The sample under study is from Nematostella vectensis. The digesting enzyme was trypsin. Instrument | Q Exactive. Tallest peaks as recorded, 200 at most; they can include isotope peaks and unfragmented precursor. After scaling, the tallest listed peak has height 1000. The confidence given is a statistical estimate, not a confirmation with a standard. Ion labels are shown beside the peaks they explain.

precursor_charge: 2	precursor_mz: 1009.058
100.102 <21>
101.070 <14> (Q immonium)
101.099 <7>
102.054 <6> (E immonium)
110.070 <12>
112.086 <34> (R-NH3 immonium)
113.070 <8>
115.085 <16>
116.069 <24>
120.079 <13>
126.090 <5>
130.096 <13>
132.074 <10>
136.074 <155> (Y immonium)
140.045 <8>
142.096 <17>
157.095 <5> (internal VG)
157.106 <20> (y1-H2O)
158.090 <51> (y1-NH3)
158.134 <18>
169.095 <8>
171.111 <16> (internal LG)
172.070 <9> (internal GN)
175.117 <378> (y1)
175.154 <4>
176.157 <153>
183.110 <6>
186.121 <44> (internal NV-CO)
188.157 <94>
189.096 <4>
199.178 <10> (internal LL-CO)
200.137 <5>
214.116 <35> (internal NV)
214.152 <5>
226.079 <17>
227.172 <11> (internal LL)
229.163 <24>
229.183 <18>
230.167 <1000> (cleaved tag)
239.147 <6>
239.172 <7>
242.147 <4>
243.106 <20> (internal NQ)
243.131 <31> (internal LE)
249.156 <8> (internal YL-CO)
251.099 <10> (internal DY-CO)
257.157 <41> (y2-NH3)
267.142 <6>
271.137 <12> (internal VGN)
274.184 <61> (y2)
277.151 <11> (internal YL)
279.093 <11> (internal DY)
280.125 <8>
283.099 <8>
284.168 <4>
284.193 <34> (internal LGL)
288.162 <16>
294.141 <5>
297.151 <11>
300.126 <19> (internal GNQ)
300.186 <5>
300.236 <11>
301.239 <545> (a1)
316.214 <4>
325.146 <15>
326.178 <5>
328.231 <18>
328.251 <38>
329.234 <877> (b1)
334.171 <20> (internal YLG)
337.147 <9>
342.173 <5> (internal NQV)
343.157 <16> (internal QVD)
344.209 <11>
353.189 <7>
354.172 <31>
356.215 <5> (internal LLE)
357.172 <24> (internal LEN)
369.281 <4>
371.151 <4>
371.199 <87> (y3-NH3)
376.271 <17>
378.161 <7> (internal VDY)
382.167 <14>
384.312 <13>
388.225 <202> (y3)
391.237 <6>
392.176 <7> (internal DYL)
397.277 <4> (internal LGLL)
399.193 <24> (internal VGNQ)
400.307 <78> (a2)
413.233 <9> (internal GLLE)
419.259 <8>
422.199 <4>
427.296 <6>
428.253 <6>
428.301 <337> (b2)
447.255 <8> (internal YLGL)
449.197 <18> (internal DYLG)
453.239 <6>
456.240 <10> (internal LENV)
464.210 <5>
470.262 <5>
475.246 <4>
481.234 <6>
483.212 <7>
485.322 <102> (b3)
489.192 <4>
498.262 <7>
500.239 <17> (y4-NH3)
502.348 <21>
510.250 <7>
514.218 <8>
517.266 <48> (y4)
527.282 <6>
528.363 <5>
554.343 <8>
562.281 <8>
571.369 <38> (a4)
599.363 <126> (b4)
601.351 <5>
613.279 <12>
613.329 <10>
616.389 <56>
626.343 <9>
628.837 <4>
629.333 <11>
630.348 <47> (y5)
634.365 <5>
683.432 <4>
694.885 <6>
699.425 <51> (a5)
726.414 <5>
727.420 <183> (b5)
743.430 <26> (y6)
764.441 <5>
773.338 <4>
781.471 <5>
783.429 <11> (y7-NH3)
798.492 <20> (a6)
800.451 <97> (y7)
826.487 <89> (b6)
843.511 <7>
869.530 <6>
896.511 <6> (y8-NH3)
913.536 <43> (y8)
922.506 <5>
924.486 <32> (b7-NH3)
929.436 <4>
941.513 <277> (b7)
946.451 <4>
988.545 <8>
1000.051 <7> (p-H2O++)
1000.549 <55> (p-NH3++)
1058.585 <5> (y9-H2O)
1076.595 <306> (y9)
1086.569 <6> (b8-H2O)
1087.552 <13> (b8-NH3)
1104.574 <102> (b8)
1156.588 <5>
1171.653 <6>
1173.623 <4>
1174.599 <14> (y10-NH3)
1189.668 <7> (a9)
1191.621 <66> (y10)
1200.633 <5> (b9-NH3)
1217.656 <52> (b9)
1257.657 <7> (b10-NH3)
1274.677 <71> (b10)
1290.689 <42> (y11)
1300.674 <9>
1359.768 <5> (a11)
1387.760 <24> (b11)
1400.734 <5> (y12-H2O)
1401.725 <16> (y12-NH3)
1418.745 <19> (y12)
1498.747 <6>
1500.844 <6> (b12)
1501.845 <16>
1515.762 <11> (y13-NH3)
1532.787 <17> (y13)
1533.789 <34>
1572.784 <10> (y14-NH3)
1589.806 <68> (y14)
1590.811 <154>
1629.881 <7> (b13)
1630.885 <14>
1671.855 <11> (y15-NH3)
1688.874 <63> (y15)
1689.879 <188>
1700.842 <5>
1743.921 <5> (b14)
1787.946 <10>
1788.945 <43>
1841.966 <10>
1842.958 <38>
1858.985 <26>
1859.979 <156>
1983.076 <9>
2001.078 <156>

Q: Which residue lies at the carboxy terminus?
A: The residue is arginine (R).

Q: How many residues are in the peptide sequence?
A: Residue count: 16.

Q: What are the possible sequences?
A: [TMT6plex]-VVGNQVDYLGLLENVR
Chance of being right: 99%

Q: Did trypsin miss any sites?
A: No missed sites.

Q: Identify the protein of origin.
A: Uncharacterized protein (NEMVEDRAFT_v1g91061, A7RRW9), residues 608 to 623.

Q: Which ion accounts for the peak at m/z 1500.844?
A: The ion b12 accounts for m/z 1500.844: the first 12 residues (VVGNQVDYLGLL), charge 1+.